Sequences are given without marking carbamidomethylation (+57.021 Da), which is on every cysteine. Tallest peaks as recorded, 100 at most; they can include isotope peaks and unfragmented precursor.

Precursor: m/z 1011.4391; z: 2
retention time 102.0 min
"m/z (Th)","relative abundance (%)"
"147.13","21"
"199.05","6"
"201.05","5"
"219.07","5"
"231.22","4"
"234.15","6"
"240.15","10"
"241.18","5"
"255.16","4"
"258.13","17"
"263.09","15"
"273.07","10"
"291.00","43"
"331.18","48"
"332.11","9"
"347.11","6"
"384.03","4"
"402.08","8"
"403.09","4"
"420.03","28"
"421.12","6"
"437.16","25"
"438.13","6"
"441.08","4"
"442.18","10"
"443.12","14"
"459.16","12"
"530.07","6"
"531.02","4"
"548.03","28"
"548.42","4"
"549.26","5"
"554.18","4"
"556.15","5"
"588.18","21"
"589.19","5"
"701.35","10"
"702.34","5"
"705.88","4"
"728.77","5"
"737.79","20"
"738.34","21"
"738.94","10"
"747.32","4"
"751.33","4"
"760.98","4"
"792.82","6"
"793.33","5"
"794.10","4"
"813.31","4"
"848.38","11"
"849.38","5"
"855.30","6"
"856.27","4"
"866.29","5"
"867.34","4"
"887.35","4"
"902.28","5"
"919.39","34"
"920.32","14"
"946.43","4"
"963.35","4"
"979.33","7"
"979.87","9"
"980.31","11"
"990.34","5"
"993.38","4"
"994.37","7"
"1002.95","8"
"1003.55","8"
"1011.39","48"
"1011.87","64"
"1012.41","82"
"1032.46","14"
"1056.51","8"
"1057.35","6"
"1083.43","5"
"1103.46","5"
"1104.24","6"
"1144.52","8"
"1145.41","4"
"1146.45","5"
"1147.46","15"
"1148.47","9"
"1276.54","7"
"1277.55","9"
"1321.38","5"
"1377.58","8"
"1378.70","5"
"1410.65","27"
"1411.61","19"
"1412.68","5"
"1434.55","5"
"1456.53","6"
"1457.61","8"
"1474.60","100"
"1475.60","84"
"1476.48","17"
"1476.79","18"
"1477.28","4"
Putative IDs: no confident match

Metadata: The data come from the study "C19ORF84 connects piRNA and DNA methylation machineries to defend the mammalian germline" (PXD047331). The sample material stems from Mus musculus. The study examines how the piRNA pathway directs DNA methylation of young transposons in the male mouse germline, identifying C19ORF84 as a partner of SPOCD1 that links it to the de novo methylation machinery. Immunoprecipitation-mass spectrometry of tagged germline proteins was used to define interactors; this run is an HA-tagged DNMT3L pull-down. Digestion was done with trypsin. Measured on Orbitrap Fusion Lumos (HCD). MS2 resolution: low (0.5 m/z tolerance).